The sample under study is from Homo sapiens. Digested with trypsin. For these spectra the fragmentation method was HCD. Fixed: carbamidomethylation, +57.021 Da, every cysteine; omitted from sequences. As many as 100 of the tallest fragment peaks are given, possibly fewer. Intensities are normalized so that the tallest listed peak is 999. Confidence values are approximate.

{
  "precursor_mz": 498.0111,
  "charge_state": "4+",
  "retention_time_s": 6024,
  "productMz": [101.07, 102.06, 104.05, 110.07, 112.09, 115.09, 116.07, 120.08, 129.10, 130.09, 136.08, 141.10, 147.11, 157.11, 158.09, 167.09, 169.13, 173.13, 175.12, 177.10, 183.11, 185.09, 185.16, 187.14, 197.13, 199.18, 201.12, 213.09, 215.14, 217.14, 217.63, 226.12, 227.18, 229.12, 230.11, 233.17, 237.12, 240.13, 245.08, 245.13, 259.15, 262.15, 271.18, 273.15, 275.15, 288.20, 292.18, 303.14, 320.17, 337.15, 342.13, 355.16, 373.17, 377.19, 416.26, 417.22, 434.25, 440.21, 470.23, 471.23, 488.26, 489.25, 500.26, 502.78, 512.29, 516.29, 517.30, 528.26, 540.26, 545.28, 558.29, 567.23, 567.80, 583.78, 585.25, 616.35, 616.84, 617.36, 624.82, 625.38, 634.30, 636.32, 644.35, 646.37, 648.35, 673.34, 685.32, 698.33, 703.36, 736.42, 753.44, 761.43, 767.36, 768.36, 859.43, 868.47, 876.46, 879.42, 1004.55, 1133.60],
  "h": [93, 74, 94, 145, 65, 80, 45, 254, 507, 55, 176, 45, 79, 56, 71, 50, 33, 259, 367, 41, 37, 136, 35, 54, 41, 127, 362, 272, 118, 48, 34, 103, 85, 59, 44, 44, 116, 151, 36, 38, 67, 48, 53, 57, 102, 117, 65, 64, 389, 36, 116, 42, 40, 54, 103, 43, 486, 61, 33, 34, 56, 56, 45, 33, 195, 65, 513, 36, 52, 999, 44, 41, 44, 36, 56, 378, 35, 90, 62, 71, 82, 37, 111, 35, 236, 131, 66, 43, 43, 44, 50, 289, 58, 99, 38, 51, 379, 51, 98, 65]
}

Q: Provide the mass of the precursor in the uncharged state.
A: The neutral mass is 1988.015 Da, from (m/z − 1.00728) × 4.

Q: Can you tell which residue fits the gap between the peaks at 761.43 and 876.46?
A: Gap of 115.03 observed, consistent with residue mass 115.03 for aspartate (D).

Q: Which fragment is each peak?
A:
175.12	y1 +R
288.20	y2 +L
416.26	y3 +Q
648.35	y5 +MT
761.43	y6 +L
876.46	y7 +D
1004.55	y8 +K
502.78	y8++
1133.60	y9 +E
624.82	y10++ +D
673.34	y11++ +P
320.17	b2 +RY
417.22	b3 +P
545.28	b4 +Q
273.15	b4++
644.35	b5 +V
157.11	y1-H2O
158.09	y1-NH3
271.18	y2-NH3
859.43	y7-NH3
558.29	y9-H2O++
303.14	b2-NH3
528.26	b4-NH3
292.18	a2
616.35	a5
342.13	int(PDE)
355.16	int(DEK-H2O)
373.17	int(DEK)
585.25	int(PDEKD)
101.07	imm. Q
102.06	imm. E
104.05	imm. M
112.09	imm. R-NH3
136.08	imm. Y

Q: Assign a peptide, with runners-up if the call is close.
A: RYPQVPDEKDLMTQLR
Conf.: 0.99
Alternative assignments: none close

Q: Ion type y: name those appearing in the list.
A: y1, y2, y3, y5, y6, y7, y8, y9, y10 and y11.

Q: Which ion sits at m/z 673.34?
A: Ion: y11++. m/z: 673.34. Corresponds to the last 11 residues (PDEKDLMTQLR), charge 2+.